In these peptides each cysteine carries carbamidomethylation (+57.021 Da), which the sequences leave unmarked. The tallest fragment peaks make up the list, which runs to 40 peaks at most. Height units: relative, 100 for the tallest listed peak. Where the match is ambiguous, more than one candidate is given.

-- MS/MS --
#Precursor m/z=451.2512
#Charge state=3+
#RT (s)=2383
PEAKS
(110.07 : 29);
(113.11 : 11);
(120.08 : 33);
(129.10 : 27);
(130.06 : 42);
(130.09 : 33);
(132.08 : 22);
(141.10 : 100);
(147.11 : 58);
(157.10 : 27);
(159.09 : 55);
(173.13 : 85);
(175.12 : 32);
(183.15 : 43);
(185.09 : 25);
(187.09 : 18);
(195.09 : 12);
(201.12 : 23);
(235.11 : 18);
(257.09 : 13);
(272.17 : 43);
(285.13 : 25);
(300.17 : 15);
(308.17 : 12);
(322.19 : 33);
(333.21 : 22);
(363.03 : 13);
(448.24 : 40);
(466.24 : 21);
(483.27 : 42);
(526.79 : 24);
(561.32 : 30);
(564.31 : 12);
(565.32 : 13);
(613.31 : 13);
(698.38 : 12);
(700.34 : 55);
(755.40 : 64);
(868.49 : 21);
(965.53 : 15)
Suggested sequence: IWSPIGHLN(+0.98)SVK
Confidence in the match: 99%
PTMs: deamidation on N9
Precursor mass error: +1.6 ppm
Observed mass: 1350.732 Da
Fragment assignments: [(755.40, "y7"), (147.11, "y1"), (159.09, "immonium W"), (272.17, "a2"), (483.27, "y9^2"), (448.24, "y4"), (130.09, "y1-17"), (561.32, "y5"), (110.07, "immonium H"), (129.10, "y1-18"), (157.10, "int. SP-28"), (185.09, "int. SP"), (526.79, "y10^2"), (333.21, "y3"), (466.24, "b4-18"), (868.49, "y8"), (965.53, "y9"), (300.17, "b2"), (308.17, "int. IGH"), (698.38, "y6"), (195.09, "int. GH")]

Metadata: Digestion of the proteins employed trypsin. Mass spectrometer Q Exactive, fragmentation HCD.